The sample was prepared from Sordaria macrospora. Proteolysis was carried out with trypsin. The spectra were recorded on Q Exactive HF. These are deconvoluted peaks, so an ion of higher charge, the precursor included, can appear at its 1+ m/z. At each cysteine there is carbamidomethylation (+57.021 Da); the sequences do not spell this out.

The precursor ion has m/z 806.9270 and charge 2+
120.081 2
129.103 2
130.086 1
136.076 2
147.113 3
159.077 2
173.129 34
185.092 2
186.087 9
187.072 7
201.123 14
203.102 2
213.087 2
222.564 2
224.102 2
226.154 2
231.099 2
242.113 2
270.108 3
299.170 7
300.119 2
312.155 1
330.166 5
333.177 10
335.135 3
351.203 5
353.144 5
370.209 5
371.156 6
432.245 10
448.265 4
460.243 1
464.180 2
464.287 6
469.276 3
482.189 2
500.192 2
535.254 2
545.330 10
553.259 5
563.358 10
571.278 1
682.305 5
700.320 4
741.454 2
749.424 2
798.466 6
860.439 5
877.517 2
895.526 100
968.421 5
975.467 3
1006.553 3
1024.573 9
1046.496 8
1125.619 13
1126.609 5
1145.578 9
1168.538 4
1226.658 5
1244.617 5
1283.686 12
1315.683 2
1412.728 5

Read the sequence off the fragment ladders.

Precursor m/z 806.9270, charge 2+, neutral mass 1611.839 Da.

Start at 19.018 (water plus a proton) and follow the y series from the C-terminus:
y1 147.113: +128.095 = K
y? 333.177: +186.064 = perhaps W, or A + D, or E + G (order unknown)
y? 432.245: +99.068 = V
y? 545.330: +113.085 = L/I
y? 741.454: +196.124 = perhaps P + V (order unknown)
y? 798.466: +57.012 = G
y? 895.526: +97.060 = P
y? 1024.573: +129.047 = E
y? 1125.619: +101.046 = T
y? 1226.658: +101.039 = T
y? 1283.686: +57.028 = G
y? 1412.728: +129.042 = E
From the final y ion to the whole peptide (MH+): 200.12 = perhaps L/I + S, or T + V (order unknown)

b-ion series, N-terminus onward, starting at 1.007 (a proton):
b2 201.123: +200.116 = perhaps L/I + S, or T + V (order unknown)
b3 330.166: +129.043 = E

From these steps alone: [200.116]EGTTEPG[196.124]LV[186.064]K. I and L are not distinguished.

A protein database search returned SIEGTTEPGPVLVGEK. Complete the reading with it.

SI accounts for the 200.116 gap (calc. 200.116).
PV accounts for the 196.124 gap (calc. 196.121).
GE accounts for the 186.064 gap (calc. 186.064).
Calculated mass 1611.836 Da; observed 1611.839 Da.

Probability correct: 99%
Matched peaks:
895.526  y9
173.129  a2
201.123  b2
1125.619  y11
1283.686  y13
432.245  y4
563.358  int. PGPVLV
545.330  y5
333.177  y3
1024.573  y10
187.072  int. EG
798.466  y8
464.287  int. PGPVL
1226.658  y12
351.203  int. PGPV
1412.728  y14
330.166  b3
700.320  b7-H2O
448.265  y9 2+
147.113  y1
1006.553  y10-H2O
741.454  y7
129.103  y1-H2O
231.099  int. TE
159.077  int. GT
877.517  y9-H2O
213.087  int. TE-H2O
203.102  int. TT
185.092  int. TT-H2O
571.278  b6-H2O
312.155  b3-H2O
130.086  y1-NH3